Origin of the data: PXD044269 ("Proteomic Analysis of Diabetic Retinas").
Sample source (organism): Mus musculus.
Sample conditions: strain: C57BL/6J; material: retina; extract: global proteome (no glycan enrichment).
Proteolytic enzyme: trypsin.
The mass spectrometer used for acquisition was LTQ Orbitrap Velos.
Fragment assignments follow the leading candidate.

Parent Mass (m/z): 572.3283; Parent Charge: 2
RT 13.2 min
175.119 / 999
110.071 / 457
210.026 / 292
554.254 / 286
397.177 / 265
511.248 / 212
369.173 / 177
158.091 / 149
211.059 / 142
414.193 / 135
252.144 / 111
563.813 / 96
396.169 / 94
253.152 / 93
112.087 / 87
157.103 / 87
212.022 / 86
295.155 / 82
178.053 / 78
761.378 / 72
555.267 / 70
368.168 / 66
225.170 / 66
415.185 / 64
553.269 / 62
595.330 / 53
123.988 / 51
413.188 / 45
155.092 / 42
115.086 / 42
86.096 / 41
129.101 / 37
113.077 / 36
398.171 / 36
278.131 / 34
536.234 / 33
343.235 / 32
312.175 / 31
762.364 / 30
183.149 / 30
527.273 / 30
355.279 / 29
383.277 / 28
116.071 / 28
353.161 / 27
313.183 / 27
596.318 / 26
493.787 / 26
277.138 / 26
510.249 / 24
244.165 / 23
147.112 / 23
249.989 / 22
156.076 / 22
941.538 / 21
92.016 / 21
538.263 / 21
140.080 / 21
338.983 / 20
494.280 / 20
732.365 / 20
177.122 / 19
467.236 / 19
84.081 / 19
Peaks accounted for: 175.119 -> y1 +R, 312.175 -> y2 +H, 527.273 -> y5 +AGS, 761.378 -> y7 +PH, 494.280 -> y9^2 +LI, 383.277 -> b3 +RLI, 158.091 -> y1-NH3, 295.155 -> y2-NH3, 510.249 -> y5-NH3, 355.279 -> a3, 563.813 -> precursor-NH3^2, 86.096 -> L/I immonium, 110.071 -> H immonium, 112.087 -> R-NH3 immonium
Peptide candidates:
1. RLIPHAGSHR, fairly confident, 95%
Chemical formula: C49H82N20O12
Monoisotopic mass: 1142.6421 Da
Precursor error: -0.1 ppm
Matched intensity: 39%